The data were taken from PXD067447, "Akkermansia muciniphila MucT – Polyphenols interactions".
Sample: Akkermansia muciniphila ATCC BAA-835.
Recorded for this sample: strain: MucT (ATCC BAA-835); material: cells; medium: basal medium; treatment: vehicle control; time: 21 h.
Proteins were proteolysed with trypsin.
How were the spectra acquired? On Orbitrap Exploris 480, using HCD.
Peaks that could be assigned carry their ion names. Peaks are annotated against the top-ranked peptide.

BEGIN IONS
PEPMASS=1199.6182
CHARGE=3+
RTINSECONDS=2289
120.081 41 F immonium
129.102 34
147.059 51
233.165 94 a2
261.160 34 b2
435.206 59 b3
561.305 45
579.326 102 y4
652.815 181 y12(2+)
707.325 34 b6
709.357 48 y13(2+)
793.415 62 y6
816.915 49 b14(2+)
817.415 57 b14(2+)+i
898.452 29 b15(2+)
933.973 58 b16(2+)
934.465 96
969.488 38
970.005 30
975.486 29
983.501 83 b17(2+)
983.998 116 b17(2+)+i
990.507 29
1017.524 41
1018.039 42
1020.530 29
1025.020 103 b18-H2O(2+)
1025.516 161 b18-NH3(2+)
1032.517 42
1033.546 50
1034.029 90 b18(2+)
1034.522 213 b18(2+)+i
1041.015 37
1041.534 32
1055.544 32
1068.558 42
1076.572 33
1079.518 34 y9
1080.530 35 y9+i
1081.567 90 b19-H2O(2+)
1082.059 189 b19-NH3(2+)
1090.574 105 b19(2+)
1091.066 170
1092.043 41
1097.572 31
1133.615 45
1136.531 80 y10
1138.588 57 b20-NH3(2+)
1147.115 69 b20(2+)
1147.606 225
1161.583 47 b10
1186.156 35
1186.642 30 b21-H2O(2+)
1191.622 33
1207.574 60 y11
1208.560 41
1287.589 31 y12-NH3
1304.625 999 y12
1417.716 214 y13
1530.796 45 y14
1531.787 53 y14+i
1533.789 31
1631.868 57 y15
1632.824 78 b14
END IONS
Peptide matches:
1) FIC[Propionamide]SNAGLRQKVEDYAVTILPAGGNDVDLYQR (strong, 90%)
Elemental formula: C158H250N44O50S
Cleavages seen: 16 of 31
Protein match: Type II and III secretion system protein (Amuc_1098, B2UR39)
Protein's organism: Akkermansia muciniphila
Measured neutral mass: 3595.833 Da
Residues the ladder does not order: F1-I2, S4-A6, G7-Q10, K11-D14, G24-D26, V27-D28, L29-R32